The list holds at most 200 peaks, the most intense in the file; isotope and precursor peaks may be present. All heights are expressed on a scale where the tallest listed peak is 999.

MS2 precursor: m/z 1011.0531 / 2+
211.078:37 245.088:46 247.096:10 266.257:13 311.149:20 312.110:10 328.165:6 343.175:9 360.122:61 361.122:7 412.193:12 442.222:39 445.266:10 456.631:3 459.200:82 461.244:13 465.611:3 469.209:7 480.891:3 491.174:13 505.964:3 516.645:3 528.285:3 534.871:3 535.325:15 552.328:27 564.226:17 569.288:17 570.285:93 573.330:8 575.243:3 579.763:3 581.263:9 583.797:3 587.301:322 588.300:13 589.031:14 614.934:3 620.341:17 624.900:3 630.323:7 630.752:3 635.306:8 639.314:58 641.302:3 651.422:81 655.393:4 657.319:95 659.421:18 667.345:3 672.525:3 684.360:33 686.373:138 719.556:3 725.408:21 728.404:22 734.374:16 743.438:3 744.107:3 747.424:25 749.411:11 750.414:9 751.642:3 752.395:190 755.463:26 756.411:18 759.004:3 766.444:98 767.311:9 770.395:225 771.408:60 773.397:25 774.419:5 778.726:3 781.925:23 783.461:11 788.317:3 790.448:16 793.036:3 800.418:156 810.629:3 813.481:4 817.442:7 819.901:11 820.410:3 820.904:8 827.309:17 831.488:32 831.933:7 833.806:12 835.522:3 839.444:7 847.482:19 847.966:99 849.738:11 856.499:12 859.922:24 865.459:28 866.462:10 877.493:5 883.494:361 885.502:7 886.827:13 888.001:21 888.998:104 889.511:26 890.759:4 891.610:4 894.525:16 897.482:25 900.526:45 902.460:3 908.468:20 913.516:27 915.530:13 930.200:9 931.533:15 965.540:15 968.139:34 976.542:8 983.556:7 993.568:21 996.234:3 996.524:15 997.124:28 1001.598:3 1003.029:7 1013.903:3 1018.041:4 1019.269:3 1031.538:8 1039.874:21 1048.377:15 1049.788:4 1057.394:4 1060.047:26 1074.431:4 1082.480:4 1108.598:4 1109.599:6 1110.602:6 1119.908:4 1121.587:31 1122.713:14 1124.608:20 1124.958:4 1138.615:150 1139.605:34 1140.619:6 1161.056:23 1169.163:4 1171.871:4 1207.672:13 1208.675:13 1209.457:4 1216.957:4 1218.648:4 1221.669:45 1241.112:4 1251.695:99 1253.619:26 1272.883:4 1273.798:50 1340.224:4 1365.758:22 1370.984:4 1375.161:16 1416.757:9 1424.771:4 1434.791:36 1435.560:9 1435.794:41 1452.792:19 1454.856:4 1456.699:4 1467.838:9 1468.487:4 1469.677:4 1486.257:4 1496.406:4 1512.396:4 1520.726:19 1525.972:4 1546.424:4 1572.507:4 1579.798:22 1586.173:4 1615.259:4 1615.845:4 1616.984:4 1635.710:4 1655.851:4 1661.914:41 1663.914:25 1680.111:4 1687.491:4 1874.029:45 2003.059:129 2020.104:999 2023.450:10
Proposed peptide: [Acetyl]-VSVNQSLLQPLNVKVDPE (prob. 90%)
Mods: acetylation on the N-terminus; Precursor mass error: +3.7 ppm; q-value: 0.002; Precursor neutral mass: 2020.092 Da; Stretches of unproven order: V1-N4, Q9-P10
Fragment matches:
ion	m/z
y4	459.200
y5	587.301
y6	686.373
y7	800.418
y8	913.516
y10	1138.615
y11	1251.695
y14++	790.448
b4	442.222
b5	570.285
b6	657.319
b7	770.395
b8	883.494
b10	1108.598
b11	1221.669
b13	1434.791
b15++	831.488
b16++	888.998
b17	1874.029
y5-H2O	569.288
y10-NH3	1121.587
y14-NH3++	781.925
y16-H2O++	888.001
b6-H2O	639.314
b7-H2O	752.395
b13-H2O	1416.757
int(PLNVKV)	651.422
y5 iso1	588.300
b13 iso1	1435.794

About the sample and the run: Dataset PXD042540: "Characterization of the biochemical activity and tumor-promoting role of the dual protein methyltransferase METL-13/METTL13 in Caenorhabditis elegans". Derived from Caenorhabditis elegans. The protein sample was treated with Glu-C for digestion.